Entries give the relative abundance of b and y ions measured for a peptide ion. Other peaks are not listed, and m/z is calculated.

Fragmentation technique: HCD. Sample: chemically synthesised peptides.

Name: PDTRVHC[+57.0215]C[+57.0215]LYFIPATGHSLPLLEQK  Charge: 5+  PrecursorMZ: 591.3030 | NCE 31
147.113 [726] y1 / 213.087 [178] b2 / 259.153 [65] y4++
275.171 [826] y2 / 342.813 [78] b8+++ / 364.221 [1078] y6++
380.508 [113] b9+++ / 404.214 [480] y3 / 433.701 [300] b7++
464.279 [1371] y8++ / 470.236 [144] b4 / 513.716 [2463] b8++
517.298 [938] y4 / 532.809 [320] y9++ / 569.304 [202] b5
570.258 [6806] b9++ / 611.843 [850] y11++ / 630.382 [274] y5
647.362 [904] y12++ / 651.790 [9379] b10++ / 695.888 [9999] y13++
706.363 [638] b6 / 725.324 [5512] b11++ / 727.435 [2668] y6
781.866 [404] b12++ / 840.519 [263] y7 / 927.551 [701] y8
1064.610 [205] y9 / 1121.631 [232] y10 / 1139.508 [130] b9
1302.572 [112] b10

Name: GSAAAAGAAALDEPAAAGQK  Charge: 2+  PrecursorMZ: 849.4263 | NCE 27
147.113 [1573] y1 / 216.098 [1623] b3 / 287.135 [3222] b4
332.193 [2282] y3 / 358.172 [4502] b5 / 403.230 [4145] y4
429.209 [1982] b6 / 486.231 [2018] b7 / 557.268 [4431] b8
628.305 [4626] b9 / 642.357 [7094] y7 / 699.342 [2922] b10
771.400 [5727] y8 / 886.427 [9179] y9 / 999.511 [8236] y10
1070.548 [9799] y11 / 1141.585 [9999] y12 / 1212.622 [3740] y13
1269.643 [9330] y14 / 1340.680 [4455] y15

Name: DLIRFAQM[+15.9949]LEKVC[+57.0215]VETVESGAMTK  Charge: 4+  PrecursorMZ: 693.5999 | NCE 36
147.113 [6479] y1 / 229.118 [5410] b2 / 248.160 [4558] y2
342.202 [1029] b3 / 379.201 [1878] y3 / 422.737 [1348] b7++
450.238 [504] y4 / 496.255 [2590] b8++ / 498.303 [871] b4
507.260 [3584] y5 / 594.292 [7031] y6 / 594.299 [7031] y16+++
645.372 [479] b5 / 650.666 [630] b16+++ / 716.409 [2771] b6
723.334 [9999] y7 / 730.900 [1976] b12++ / 810.915 [2649] b13++
822.403 [2800] y8 / 844.468 [2348] b7 / 860.450 [1626] b14++
923.450 [2544] y9 / 991.503 [1169] b8 / 1104.587 [840] b9
1233.630 [1920] b10

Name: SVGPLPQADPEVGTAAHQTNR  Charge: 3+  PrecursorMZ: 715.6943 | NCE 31
175.119 [402] y1 / 187.108 [945] b2 / 244.129 [536] b3
289.162 [210] y2 / 328.167 [535] y5++ / 341.182 [509] b4
363.686 [253] y6++ / 390.210 [704] y3 / 399.204 [210] y7++
449.728 [226] y8++ / 454.266 [1004] b5 / 478.239 [705] y9++
518.268 [1094] y4 / 527.773 [734] y10++ / 592.294 [169] y11++
640.821 [5834] y12++ / 655.327 [1637] y5 / 698.334 [1329] y13++
726.364 [1357] y6 / 733.853 [2204] y14++ / 750.414 [69] b8
797.401 [1010] y7 / 797.882 [983] y15++ / 846.408 [9999] y16++
865.441 [211] b9 / 898.449 [616] y8 / 902.950 [486] y17++
951.477 [210] y18++ / 955.470 [2946] y9 / 979.988 [400] y19++
1054.539 [845] y10 / 1091.537 [226] b11 / 1183.581 [234] y11
1280.634 [4265] y12 / 1395.661 [556] y13 / 1466.698 [581] y14
1691.810 [81] y16

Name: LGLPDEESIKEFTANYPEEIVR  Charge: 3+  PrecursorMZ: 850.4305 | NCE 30
171.113 [487] b2 / 175.119 [1202] y1 / 274.187 [277] y2
371.708 [2444] y6++ / 387.271 [399] y3 / 453.240 [547] y7++
510.261 [213] y8++ / 516.314 [724] y4 / 645.357 [706] y5
742.409 [9999] y6 / 798.407 [737] y13++ / 898.465 [713] y15++
905.473 [2015] y7 / 954.478 [369] b9 / 962.986 [695] y16++
1019.516 [2252] y8 / 1027.507 [1219] y17++ / 1082.573 [350] b10
1090.553 [1512] y9 / 1191.600 [1632] y10 / 1338.669 [862] y11
1467.711 [1069] y12 / 1595.806 [613] y13

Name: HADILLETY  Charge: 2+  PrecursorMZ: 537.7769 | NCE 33
182.081 [7333] y1 / 209.103 [1633] b2 / 219.111 [98] b4++
275.653 [210] b5++ / 283.129 [6293] y2 / 324.130 [2220] b3
332.195 [227] b6++ / 412.171 [105] y3 / 437.214 [4765] b4
447.240 [247] b8++ / 550.298 [9999] b5 / 663.382 [6523] b6
792.425 [5209] b7 / 893.473 [780] b8

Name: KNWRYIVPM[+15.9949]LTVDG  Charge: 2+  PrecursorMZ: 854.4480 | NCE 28
191.066 [337] y2 / 290.135 [539] y3 / 391.182 [262] y4
429.224 [193] b3 / 480.774 [143] b7++ / 504.266 [267] y5
529.301 [429] b8++ / 602.818 [2451] b9++ / 659.360 [2142] b10++
709.884 [3884] b11++ / 733.379 [138] y12++ / 748.355 [4353] y7
759.419 [1686] b12++ / 816.932 [1608] b13++ / 847.423 [406] y8
861.473 [1611] b6 / 960.541 [9999] b7 / 1204.630 [619] b9
1317.714 [302] b10